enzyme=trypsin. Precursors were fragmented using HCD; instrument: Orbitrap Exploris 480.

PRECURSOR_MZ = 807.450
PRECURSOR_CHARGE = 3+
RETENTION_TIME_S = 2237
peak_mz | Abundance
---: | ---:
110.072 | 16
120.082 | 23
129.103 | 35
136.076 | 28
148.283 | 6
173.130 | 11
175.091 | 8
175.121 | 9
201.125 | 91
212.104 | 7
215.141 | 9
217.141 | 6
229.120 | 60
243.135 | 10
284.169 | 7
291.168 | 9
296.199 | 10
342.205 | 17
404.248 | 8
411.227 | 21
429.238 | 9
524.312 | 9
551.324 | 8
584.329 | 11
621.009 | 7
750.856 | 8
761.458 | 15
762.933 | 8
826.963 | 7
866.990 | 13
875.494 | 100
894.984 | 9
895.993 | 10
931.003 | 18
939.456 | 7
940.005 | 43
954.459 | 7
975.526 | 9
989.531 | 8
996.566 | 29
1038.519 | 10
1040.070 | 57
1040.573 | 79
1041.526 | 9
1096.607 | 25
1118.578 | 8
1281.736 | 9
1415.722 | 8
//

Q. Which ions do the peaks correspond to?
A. 110.072 -> immonium H, 120.082 -> immonium F, 129.103 -> y1-H2O, 201.125 -> a2, 215.141 -> IE-CO internal, 229.120 -> b2, 243.135 -> IE internal, 291.168 -> y3, 342.205 -> b3, 404.248 -> y4, 411.227 -> b4-H2O, 429.238 -> b4, 524.312 -> b5-H2O, 551.324 -> y5, 761.458 -> y7, 826.963 -> y14^2, 866.990 -> y15-NH3^2, 875.494 -> y15^2, 931.003 -> y16-H2O^2, 940.005 -> y16^2, 996.566 -> y17^2, 1040.070 -> y18^2, 1040.573 -> y18^2 M+1, 1096.607 -> y19^2, 1281.736 -> y11

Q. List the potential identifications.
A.
- DILSIEPEELHQRVPLFIGSK, firm

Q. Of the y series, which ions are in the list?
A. y3, y4, y5, y7, y11, y14, y15, y16, y17, y18 and y19.

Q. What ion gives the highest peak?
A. Ion: y15^2. m/z: 875.494. Corresponds to the last 15 residues (PEELHQRVPLFIGSK), charge 2+.

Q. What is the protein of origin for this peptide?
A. Fructose-1,6-bisphosphatase class 1 (fbp, A0A4P6HQT0, Solidesulfovibrio carbinolicus), residues 301 to 321.